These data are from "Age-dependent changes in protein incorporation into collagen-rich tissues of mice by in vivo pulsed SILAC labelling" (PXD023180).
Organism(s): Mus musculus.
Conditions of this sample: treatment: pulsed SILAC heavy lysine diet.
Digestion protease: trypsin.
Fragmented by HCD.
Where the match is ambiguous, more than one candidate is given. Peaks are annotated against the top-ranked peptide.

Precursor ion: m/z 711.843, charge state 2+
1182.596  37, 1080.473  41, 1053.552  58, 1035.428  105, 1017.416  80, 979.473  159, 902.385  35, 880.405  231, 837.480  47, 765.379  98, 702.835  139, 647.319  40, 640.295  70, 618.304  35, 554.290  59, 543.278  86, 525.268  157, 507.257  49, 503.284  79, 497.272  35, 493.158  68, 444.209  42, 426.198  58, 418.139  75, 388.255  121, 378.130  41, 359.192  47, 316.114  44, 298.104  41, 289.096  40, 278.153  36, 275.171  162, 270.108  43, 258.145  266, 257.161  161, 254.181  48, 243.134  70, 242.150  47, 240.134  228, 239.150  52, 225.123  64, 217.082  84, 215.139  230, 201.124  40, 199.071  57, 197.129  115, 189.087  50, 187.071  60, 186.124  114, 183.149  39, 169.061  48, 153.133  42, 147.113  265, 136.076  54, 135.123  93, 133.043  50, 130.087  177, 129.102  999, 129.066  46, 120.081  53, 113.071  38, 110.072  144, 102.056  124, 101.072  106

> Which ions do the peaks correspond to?
imm Q (101.07), a1 (102.06), imm F (120.08), y1-H2O (129.10), y1-NH3 (130.09), y1 (147.11), b2-H2O (169.06), b2 (187.07), internal IQ (242.15), y2-H2O (257.16), y2-NH3 (258.15), y2 (275.17), b3-H2O (298.10), b3 (316.11), internal DFD (378.13), y3 (388.26), b4-H2O (426.20), b4 (444.21), internal DFDD (493.16), y4 (503.28), b5-H2O (525.27), b5 (543.28), y9++ (554.29), y5 (618.30), b6-H2O (640.30), y11++ (647.32), prec-H2O++ (702.84), y6 (765.38), y7 (880.41), b8-H2O (902.39), y8 (979.47), b9-H2O (1017.42), b9 (1035.43)

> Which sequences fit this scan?
EGEKVDFDDIQK (firm)

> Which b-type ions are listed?
b2, b3, b4, b5 and b9.

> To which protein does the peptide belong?
Troponin T, fast skeletal muscle (Tnnt3, Q9QZ47), residues 64 to 75.